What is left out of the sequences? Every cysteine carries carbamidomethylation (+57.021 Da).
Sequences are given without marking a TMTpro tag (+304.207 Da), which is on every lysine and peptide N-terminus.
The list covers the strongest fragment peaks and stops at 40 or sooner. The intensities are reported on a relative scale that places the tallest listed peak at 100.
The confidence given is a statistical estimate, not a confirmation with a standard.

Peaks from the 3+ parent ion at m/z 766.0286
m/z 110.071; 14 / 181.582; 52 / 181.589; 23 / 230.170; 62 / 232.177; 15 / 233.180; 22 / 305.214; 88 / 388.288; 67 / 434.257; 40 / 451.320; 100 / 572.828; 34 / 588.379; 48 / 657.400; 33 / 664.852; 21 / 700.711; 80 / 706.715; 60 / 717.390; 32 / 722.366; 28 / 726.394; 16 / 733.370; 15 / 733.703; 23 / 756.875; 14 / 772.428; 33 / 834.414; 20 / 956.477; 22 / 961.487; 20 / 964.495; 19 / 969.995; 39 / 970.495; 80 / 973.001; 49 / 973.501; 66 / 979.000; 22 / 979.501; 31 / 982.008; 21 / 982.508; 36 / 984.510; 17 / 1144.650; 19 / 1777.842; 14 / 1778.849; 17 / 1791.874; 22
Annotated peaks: y1 +K 451.32; y2 +H 588.38; b1 +E 434.26; b4 +KYD 1144.65; b4(2+) 572.83; y3-98 657.40; y4-98 772.43; b6-98(2+) 664.85; b7-98(2+) 722.37; parent-98(3+) 733.37; H immonium 110.07; tag ion 305.21; parent-98(3+) M+1 733.70
Match: EKYDS[Phospho]DDS[Phospho]HK [99%]
Mods: phosphorylation on S5 and phosphorylation on S8
Chemical formula: C74[13C]21H151N17[15N]6O37P2
Theoretical neutral mass: 2295.0643 Da
Observed mass: 2295.064 Da

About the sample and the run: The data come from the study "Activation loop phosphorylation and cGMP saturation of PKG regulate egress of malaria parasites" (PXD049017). organism=Plasmodium falciparum 3D7. The sample: strain: 3D7; material: schizonts; treatment: compound 2 for 2 h then washout for 15 min; extract: phosphopeptides (SMOAC TiO2 and Fe-NTA), high pH reversed-phase fraction; tmt mix: PKG-GFP control, pkg T695A and pkg T695E lines (rapamycin treated), 3 biological x 2 technical replicates; fraction: 4. Cleavage enzyme: trypsin. Spectra were recorded on Orbitrap Eclipse using HCD fragmentation.